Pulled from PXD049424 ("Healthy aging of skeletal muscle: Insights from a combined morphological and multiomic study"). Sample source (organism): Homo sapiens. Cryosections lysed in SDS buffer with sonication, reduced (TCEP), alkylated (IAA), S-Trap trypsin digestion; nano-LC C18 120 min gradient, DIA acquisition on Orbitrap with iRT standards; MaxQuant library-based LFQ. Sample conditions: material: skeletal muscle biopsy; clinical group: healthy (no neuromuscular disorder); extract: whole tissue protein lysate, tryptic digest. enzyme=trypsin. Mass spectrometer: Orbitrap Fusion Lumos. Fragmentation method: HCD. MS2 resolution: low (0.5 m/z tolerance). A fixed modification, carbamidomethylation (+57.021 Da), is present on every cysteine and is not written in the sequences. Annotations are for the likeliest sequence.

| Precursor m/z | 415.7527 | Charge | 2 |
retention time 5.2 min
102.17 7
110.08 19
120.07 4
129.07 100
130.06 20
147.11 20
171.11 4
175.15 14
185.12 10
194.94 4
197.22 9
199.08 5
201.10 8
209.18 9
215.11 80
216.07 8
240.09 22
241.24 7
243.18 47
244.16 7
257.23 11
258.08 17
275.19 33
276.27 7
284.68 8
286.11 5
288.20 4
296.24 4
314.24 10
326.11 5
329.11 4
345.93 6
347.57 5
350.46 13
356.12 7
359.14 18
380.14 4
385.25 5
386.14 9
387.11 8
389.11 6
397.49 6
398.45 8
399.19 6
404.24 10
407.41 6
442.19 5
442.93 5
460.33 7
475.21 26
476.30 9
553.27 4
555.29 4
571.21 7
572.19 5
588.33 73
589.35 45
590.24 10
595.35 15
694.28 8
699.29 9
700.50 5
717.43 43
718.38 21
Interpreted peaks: y1 +K 147.11, y2 +K 275.19, y3 +E 404.24, y4 +A 475.21, y5 +L 588.33, y6 +E 717.43, y6++ 359.14, b2 +LE 243.18, b3 +L 356.12, y1-H2O 129.07, y2-H2O 257.23, y2-NH3 258.08, a2 215.11, y4 13C 476.30, y6 13C 718.38
ID: LELAEKK
Probability correct: 90%
Mods: none; Elemental formula: C37H67N9O12; Calculated mass: 829.4909 Da; Precursor error: -0.1 ppm; Matched intensity: 55%; Bonds covered: 6 of 6